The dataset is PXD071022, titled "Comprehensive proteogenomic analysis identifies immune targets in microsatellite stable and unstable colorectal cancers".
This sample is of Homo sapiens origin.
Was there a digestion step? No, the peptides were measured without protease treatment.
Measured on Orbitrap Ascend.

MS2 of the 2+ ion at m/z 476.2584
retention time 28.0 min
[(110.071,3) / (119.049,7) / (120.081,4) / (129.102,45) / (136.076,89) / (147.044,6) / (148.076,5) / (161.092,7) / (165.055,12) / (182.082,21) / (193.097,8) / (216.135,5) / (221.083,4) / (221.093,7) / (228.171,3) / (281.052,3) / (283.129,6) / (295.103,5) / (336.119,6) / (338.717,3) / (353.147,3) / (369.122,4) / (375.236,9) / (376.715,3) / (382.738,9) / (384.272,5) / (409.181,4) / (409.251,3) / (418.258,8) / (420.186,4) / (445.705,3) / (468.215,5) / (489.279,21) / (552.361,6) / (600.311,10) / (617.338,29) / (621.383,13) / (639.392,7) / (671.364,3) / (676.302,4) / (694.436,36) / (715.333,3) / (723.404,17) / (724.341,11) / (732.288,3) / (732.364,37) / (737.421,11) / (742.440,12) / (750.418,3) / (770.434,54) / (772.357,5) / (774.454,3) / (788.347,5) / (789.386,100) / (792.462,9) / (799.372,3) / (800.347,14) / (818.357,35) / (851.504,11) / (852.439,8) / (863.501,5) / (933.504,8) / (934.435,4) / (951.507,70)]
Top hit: VKRPASMY
Posterior probability: 0.99
Mods: none | Formula: C42H70N12O11S | Bond coverage: 6 of 7 | Neutral mass: 950.502 Da | Residues whose order the peaks leave open: P4-A5
Labelled peaks:
136.076	Y immonium
951.507	prec
770.434	b_7
182.082	y_1
621.383	b_6-H2O
742.440	a_7
724.341	y_6
852.439	y_7
639.392	b_6
552.361	b_5
384.272	b_3
376.715	b_7-H2O^2
228.171	b_2
Another precursor seems to contribute: YGDQNSRL, 2+, precursor 476.73. Ions: b_2 221.093, b_3 336.119, y_3 375.236, y_4 489.279, y_5 617.338, y_6 732.364, y_7 789.386